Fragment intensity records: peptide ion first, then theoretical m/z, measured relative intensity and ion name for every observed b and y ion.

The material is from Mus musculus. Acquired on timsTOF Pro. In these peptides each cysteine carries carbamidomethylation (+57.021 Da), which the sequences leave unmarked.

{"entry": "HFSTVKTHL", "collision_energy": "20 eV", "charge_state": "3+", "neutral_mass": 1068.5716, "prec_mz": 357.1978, "ms2": [[498.3035, 999, "y_4"], [372.1666, 552, "b_3"], [469.7458, 460, "b_8++"], [370.2085, 417, "y_3"], [785.4516, 417, "y_7"], [801.4254, 411, "b_7"], [473.2143, 368, "b_4"], [401.2163, 313, "b_7++"], [572.2827, 313, "b_5"], [597.3719, 153, "y_5"], [698.4196, 141, "y_6"]]}

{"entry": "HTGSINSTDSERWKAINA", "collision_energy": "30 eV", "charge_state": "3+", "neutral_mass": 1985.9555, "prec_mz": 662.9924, "ms2": [[496.2514, 999, "b_5"], [800.3792, 986, "b_14++"], [383.1674, 959, "b_4"], [689.3415, 959, "y_12++"], [736.3317, 907, "b_13++"], [892.4398, 907, "b_16++"], [925.4556, 855, "y_17++"], [610.2944, 828, "b_6"], [874.9318, 789, "y_16++"], [595.3016, 736, "y_10++"], [858.4944, 381, "y_7"], [913.4010, 118, "b_9"]]}

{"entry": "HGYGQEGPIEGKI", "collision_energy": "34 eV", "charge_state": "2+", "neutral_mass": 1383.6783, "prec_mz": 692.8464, "ms2": [[826.3478, 999, "b_8"], [842.4618, 856, "y_8"], [1027.5419, 847, "y_10"], [729.2951, 818, "b_7"], [358.1510, 685, "b_3"], [713.4192, 685, "y_7"], [939.4319, 638, "b_9"], [446.2609, 609, "y_4"], [1068.4745, 533, "b_10"], [656.3978, 504, "y_6"], [543.2310, 485, "b_5"], [672.2736, 361, "b_6"], [559.3450, 285, "y_5"], [970.5204, 247, "y_9"]]}

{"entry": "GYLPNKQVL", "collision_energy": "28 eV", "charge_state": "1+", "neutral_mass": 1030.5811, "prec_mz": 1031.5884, "ms2": [[698.4196, 999, "y_6"], [801.4254, 783, "b_7"], [673.3668, 726, "b_6"], [900.4938, 624, "b_8"], [545.2719, 601, "b_5"], [811.5036, 579, "y_7"]]}

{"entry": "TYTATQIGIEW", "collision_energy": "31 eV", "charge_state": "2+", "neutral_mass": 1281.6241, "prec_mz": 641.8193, "ms2": [[504.2453, 999, "y_4"], [666.3093, 999, "b_6"], [1078.5415, 951, "b_10"], [949.4989, 842, "b_9"], [538.2507, 831, "b_5"], [617.3293, 698, "y_5"], [836.4149, 686, "b_8"], [745.3879, 602, "y_6"], [334.1397, 349, "y_2"], [779.3934, 337, "b_7"], [447.2238, 289, "y_3"], [1018.5204, 229, "y_9"]]}

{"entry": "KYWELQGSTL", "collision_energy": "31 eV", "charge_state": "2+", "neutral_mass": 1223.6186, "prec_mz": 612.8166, "ms2": [[720.3715, 999, "b_5"], [905.4516, 989, "b_7"], [992.4836, 718, "b_8"], [848.4301, 611, "b_6"], [607.2875, 562, "b_4"], [320.1816, 543, "y_3"], [505.2617, 543, "y_5"], [1093.5312, 524, "b_9"], [618.3457, 495, "y_6"], [377.2031, 407, "y_4"], [747.3883, 378, "y_7"], [478.2449, 369, "b_3"], [933.4677, 262, "y_8"]]}

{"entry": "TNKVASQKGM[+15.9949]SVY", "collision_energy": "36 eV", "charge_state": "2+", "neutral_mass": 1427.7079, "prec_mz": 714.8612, "ms2": [[572.2385, 999, "y_5"], [729.3890, 926, "b_7"], [443.2613, 890, "b_4"], [986.4612, 890, "y_9"], [368.1816, 509, "y_3"], [344.1928, 481, "b_3"], [700.3334, 454, "y_6"], [514.2984, 445, "b_5"], [1061.5408, 409, "b_10"], [1085.5295, 272, "y_10"], [828.3920, 245, "y_7"], [857.4839, 245, "b_8"], [915.4241, 209, "y_8"], [601.3304, 82, "b_6"]]}

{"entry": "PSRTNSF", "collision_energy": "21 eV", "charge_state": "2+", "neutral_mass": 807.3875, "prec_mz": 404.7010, "ms2": [[711.3420, 999, "y_6"], [556.2838, 639, "b_5"], [643.3158, 572, "b_6"], [442.2408, 360, "b_4"], [624.3100, 299, "y_5"], [341.1932, 180, "b_3"]]}

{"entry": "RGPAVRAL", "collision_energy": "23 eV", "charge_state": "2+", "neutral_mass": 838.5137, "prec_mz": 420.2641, "ms2": [[683.4199, 999, "y_7"], [481.2881, 614, "b_5"], [458.3085, 506, "y_4"], [382.2197, 497, "b_4"], [637.3893, 412, "b_6"], [529.3456, 381, "y_5"], [626.3984, 273, "y_6"], [359.2401, 112, "y_3"], [311.1826, 49, "b_3"]]}

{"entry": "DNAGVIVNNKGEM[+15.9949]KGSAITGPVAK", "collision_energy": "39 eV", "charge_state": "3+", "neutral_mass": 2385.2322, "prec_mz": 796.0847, "ms2": [[908.9829, 999, "y_18++"], [1085.0520, 892, "b_22++"], [457.2041, 692, "b_5"], [965.5250, 663, "y_19++"], [1015.0591, 642, "y_20++"], [588.3263, 628, "y_12++"], [669.3566, 606, "b_7"], [572.3402, 578, "y_6"], [1043.5699, 542, "y_21++"], [681.3583, 535, "y_14++"], [471.2926, 528, "y_5"], [859.4487, 528, "y_17++"], [301.1143, 442, "b_3"], [1028.6099, 400, "y_11"], [570.2882, 392, "b_6"], [756.4614, 392, "y_8"], [358.1357, 385, "b_4"], [652.8476, 385, "y_13++"], [843.4935, 378, "y_9"], [907.9569, 364, "b_18++"], [513.2723, 350, "b_10++"], [745.4058, 342, "y_15++"], [1082.5588, 321, "b_11"], [958.4807, 314, "b_19++"], [900.5149, 307, "y_10"], [514.8086, 257, "y_11++"], [986.9915, 250, "b_20++"], [802.4272, 200, "y_16++"], [685.4243, 171, "y_7"], [1079.0885, 157, "y_22++"]]}

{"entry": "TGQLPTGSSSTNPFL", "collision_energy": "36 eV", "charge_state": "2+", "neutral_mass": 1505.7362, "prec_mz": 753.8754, "ms2": [[400.2191, 999, "b_4"], [829.4050, 713, "b_9"], [655.3409, 558, "b_7"], [598.3195, 511, "b_6"], [1017.4847, 511, "b_11"], [765.3777, 480, "y_7"], [490.2660, 434, "y_4"], [376.2231, 341, "y_3"], [742.3730, 248, "b_8"], [916.4371, 77, "b_10"]]}

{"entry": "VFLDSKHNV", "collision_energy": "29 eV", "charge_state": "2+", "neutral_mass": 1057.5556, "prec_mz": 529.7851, "ms2": [[812.4261, 999, "y_7"], [699.3420, 491, "y_6"], [959.4945, 432, "y_8"], [827.4410, 216, "b_7"], [369.1881, 197, "y_3"], [475.2551, 180, "b_4"], [584.3151, 180, "y_5"], [360.2282, 167, "b_3"], [497.2831, 151, "y_4"], [690.3821, 111, "b_6"], [562.2871, 33, "b_5"]]}

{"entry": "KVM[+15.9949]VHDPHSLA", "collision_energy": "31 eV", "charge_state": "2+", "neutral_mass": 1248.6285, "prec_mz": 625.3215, "ms2": [[524.2827, 999, "y_5"], [726.3604, 914, "b_6"], [474.2745, 497, "b_4"], [960.4720, 297, "b_8"], [1022.4724, 236, "y_9"], [427.2299, 218, "y_4"], [611.3334, 194, "b_5"], [375.2061, 127, "b_3"], [776.3686, 61, "y_7"], [639.3097, 54, "y_6"]]}

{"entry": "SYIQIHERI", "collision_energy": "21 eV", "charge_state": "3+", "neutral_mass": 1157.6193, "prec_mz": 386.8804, "ms2": [[454.7693, 999, "y_7++"], [554.3045, 627, "y_4"], [667.3886, 427, "y_5"], [536.3009, 422, "y_8++"], [492.2453, 322, "b_4"], [417.2456, 316, "y_3"], [795.4471, 239, "y_6"]]}